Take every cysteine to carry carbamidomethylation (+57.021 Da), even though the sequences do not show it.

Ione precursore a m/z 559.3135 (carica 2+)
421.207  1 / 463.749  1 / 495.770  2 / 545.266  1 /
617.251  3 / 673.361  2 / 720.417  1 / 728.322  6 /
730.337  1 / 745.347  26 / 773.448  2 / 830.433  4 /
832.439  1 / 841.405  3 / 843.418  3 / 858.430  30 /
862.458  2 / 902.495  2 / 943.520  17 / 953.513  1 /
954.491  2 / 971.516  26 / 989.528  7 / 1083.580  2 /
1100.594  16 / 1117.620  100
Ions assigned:
b_7-NH3^2 421.21
b_6-NH3 728.32
b_6 745.35
y_6 773.45
a_7 830.43
b_7-NH3 841.41
b_7 858.43
y_7 902.50
a_8 943.52
b_8-H2O 953.51
b_8-NH3 954.49
b_8 971.52
y_8 989.53
prec 1117.62
Candidate: KSEREDLIK, 0.99
Molecular formula: C47H84N14O17; Theoretical neutral mass: 1116.6139 Da; Backbone bonds with an ion: 6 of 8; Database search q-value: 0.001; From protein: Cytochrome c, testis-specific (Cyct, P00015); Location: 89-97; Species: Mus musculus; Measured neutral mass: 1116.612 Da; Order not shown by the fragments: R4-D6

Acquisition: The sample originates from Mus musculus. The sample: material: sperm from caudal epididymis; time: 8 weeks old; multiplexed genotypes: Tmem232 knockout and wild type. Peptides were generated by digestion with trypsin. The spectra were recorded on timsTOF Pro. Multiply charged fragments may be listed at their singly charged m/z, since the data were charge-deconvoluted.